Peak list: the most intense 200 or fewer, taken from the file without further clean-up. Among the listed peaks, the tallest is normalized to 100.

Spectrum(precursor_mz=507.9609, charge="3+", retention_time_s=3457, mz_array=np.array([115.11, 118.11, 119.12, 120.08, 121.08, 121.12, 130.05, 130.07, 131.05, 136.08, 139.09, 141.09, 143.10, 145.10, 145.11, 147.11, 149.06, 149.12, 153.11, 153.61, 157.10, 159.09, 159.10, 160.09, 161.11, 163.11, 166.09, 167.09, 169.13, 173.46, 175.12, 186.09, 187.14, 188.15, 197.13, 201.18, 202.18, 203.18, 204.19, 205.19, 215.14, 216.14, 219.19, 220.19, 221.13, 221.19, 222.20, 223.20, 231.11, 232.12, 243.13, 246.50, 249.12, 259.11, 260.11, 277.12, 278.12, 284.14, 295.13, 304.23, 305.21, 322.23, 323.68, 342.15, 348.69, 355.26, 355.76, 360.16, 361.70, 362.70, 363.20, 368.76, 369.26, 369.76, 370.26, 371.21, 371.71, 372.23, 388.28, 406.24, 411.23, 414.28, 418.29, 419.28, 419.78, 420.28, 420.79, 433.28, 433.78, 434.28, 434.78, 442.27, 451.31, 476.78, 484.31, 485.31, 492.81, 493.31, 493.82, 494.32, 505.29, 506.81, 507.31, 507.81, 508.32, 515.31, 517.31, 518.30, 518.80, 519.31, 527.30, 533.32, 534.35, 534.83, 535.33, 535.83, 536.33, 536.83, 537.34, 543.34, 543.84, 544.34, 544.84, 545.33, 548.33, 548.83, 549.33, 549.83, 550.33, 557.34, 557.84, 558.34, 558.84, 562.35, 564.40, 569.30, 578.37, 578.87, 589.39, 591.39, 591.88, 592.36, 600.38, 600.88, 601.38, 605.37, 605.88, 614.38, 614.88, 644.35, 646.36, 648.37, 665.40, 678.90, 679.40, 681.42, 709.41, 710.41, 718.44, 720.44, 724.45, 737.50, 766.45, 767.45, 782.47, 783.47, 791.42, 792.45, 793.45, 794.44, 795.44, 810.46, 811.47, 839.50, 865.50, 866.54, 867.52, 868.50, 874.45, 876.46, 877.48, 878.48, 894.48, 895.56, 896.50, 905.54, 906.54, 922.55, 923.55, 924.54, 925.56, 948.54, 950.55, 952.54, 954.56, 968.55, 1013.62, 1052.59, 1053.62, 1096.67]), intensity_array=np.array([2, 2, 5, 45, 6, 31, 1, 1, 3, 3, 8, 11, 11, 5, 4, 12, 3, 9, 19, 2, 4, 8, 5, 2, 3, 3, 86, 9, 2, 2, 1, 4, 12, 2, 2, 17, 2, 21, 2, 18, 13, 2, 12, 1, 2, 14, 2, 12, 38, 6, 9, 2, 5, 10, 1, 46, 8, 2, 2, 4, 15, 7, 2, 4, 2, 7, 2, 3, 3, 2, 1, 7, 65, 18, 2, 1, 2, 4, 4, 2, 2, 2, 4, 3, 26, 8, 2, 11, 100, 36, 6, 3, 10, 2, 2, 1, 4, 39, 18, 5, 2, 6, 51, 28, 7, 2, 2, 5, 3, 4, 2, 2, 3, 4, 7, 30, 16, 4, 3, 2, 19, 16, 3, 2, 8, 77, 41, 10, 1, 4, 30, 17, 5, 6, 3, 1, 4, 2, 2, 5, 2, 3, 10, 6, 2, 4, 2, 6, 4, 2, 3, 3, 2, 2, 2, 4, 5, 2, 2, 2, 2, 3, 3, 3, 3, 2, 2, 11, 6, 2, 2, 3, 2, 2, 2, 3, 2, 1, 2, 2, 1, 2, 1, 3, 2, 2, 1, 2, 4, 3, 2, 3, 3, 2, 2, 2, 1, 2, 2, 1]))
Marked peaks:
- y1 +F, 166.09
- y2 +E, 295.13
- b1 +(itraq8)-K(itraq8), 737.50
- b1^2, 369.26
- b2 +E, 866.54
- b2^2, 433.78
- b3 +F, 1013.62
- b4^2 +T, 557.84
- b5^2 +L, 614.38
- b6^2 +E, 678.90
- y2-H2O, 277.12
- b4-H2O, 1096.67
- b4-H2O^2, 548.83
- b5-H2O^2, 605.37
- reporter, 115.11
- reporter, 118.11
- reporter, 119.12
- reporter, 121.12
- y1 13C, 167.09
- y2-H2O 13C, 278.12
- b1^2 13C, 369.76
- b1^2 13C2, 370.26
- b2^2 13C, 434.28
- b2^2 13C2, 434.78
- b4-H2O^2 13C, 549.33
- b4-H2O^2 13C2, 549.83
- b4-H2O^2 13C3, 550.33
- b4^2 13C, 558.34
- b4^2 13C2, 558.84
- b5-H2O^2 13C, 605.88
- b5^2 13C, 614.88
- b6^2 13C, 679.40
Call: (itraq8)-K(itraq8)EFTLEF 90%
Molecular formula: C58[13C]14H112N14[15N]2O19; Calculated mass: 1520.8700 Da; Share of listed intensity explained: 39%; Backbone bonds with an ion: 6 of 6

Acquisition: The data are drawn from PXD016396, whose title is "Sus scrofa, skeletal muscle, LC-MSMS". The specimen is from Sus scrofa domesticus. The sample: run type: fraction series; strain: Duroc x Landrace x Large White crossbred; material: longissimus dorsi skeletal muscle; multiplexed diets: control (1.31% lysine), lysine deficiency (0.83% lysine), lysine rescue, pooled reference; fraction: 14. Digestion enzyme: trypsin. The instrument in this experiment was Orbitrap Fusion; ions were fragmented by HCD.